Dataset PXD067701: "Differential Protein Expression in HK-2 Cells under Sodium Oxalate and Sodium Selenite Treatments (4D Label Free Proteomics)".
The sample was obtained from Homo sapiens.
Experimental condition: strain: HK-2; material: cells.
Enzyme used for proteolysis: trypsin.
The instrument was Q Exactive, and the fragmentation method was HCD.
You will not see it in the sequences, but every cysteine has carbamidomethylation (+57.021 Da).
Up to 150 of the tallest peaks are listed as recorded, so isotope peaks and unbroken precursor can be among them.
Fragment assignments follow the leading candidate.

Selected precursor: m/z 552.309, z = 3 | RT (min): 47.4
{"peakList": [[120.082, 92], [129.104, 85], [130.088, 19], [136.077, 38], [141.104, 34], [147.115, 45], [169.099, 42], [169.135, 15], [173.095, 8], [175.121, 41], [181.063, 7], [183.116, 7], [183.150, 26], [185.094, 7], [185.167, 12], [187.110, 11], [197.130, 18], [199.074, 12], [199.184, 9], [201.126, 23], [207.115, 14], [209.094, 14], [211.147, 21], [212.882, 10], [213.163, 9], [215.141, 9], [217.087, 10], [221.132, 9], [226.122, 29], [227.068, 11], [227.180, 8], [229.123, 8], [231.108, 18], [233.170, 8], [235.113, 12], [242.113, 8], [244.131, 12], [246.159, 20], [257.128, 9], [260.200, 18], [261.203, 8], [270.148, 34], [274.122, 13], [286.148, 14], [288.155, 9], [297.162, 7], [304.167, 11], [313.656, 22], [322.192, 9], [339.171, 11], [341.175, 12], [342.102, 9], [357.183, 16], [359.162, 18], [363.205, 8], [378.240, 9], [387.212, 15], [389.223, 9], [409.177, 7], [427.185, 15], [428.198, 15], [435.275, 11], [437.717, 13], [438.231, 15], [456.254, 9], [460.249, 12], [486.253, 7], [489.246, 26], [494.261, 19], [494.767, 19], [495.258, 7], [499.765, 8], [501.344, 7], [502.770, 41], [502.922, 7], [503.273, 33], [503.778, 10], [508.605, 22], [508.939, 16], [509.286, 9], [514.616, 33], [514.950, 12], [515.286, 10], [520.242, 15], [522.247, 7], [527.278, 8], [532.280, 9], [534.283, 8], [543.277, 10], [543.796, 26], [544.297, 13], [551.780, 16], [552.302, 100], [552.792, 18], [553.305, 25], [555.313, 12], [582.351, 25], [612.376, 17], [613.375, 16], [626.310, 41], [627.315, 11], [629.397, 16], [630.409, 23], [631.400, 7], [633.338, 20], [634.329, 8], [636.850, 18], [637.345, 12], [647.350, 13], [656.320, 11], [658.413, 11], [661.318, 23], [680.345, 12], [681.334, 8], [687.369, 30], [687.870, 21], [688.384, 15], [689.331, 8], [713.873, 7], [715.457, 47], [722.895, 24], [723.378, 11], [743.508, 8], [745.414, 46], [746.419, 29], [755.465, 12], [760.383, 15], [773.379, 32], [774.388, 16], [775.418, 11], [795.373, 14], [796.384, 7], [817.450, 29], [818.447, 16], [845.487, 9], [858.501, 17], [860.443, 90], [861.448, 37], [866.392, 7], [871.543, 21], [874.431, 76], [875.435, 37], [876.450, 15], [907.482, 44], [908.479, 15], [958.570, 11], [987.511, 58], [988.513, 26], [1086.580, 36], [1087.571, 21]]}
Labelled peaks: y1 +R 175.12, y2 +A 246.16, y4 +NE 489.25, y5 +H 626.31, y5 2+ 313.66, y6 +F 773.38, y7 +T 874.43, y7 2+ 437.72, y8 +I 987.51, y8 2+ 494.26, y9 +V 1086.58, y9 2+ 543.80, y11 2+ +SV 636.85, y12 2+ +T 687.37, y13 2+ +A 722.90, y14 3+ +P 514.62, b2 +LP 211.15, a2 183.15, internal-PAT 270.15, internal-PATS 357.18, internal-PATSV 456.25, imm(F) 120.08, y8 2+ M+1 494.77, y14 3+ M+1 514.95, y14 3+ M+2 515.29, y9 2+ M+1 544.30, y5 M+1 627.32, y12 2+ M+1 687.87, y6 M+1 774.39, y7 M+1 875.44, y8 M+1 988.51
Best hit: LPATSVVITFHNEAR (almost certain, 99%)
PTMs: none; Formula: C74H119N21O22; Monoisotopic mass: 1653.8839 Da; Bonds covered: 12 of 14; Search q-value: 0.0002; Protein: Polypeptide N-acetylgalactosaminyltransferase 2 (GALNT2, Q10471); Protein's organism: Homo sapiens; Measured neutral mass: 1653.905 Da; Cleavage: one end was not made by the enzyme; Residues whose order the peaks leave open: S5-V6, N12-E13